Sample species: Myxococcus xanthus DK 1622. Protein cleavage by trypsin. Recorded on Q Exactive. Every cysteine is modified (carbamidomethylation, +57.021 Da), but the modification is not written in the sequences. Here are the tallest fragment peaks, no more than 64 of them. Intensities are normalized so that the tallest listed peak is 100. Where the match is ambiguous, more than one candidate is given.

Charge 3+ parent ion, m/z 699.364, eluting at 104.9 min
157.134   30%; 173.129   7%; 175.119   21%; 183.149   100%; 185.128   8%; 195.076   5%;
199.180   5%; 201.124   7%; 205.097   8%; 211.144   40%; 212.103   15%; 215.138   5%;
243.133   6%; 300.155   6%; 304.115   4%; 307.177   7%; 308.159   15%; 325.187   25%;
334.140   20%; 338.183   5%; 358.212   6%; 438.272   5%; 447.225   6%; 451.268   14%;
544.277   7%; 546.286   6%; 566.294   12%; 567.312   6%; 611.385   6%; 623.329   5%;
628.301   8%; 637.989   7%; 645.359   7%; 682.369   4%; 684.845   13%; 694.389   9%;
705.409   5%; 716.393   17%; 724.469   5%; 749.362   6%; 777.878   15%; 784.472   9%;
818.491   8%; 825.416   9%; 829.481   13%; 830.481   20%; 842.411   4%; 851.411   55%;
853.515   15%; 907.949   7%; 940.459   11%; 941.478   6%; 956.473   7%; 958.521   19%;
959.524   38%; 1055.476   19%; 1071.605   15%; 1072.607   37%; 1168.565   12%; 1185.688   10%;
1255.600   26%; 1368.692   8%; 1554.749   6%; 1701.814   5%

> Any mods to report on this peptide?
Negative.

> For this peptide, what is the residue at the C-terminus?
R (arginine).

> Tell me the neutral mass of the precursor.
Neutral mass = 3 × (m/z − 1.00728) = 2095.070 Da.

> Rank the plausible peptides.
AIPIFGELSLDDMKDLYR (99%)

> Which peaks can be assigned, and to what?
mz,ion
157.134,a2
175.119,y1
185.128,b2
300.155,int(GEL)
334.140,int(FGE)
338.183,y2
358.212,int(PIF)
447.225,int(IFGE)
451.268,y3
544.277,int(PIFGE)
566.294,y4
628.301,y10 2+
637.989,y16 3+
684.845,y11 2+
694.389,y5
749.362,y12 2+
777.878,y13 2+
842.411,y14-H2O 2+
851.411,y14 2+
907.949,y15 2+
940.459,y7
956.473,y16 2+
1055.476,y8
1168.565,y9
1255.600,y10
1368.692,y11
1554.749,y13
1701.814,y14
Looks chimeric with: NPLLEIAVELER/2 at m/z 698.40, with b2 212.103, b3 325.187, b4 438.272, y4 546.286, b5 567.312, y5 645.359, y6 716.393, y7 829.481, y8 958.521, y9 1071.605